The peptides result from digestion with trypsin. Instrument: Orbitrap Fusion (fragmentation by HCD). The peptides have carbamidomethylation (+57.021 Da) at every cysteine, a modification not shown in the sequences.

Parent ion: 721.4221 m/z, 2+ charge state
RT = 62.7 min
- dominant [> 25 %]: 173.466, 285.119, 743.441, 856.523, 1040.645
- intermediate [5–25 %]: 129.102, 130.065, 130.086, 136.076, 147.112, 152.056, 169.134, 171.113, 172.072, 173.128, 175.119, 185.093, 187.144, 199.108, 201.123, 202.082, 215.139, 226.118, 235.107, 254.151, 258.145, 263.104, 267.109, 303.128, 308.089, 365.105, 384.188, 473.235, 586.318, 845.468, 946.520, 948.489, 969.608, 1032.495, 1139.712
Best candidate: NSTVALIPASILSR, 99%
Modified residues: none
Elemental formula: C63H112N18O20
Monoisotopic mass: 1440.8300 Da
Error: -0.3 ppm
Share of listed intensity explained: 55%
Bond coverage: 7 of 13
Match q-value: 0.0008
Peak assignments:
mz,ion
743.44,y7
1040.65,y10
285.12,b3-H2O
856.52,y8
969.61,y9
202.08,b2
384.19,b4-H2O
1139.71,y11
201.12,TV internal
473.24,b5
175.12,y1
586.32,b6
303.13,b3
171.11,VA internal
173.13,TV-CO internal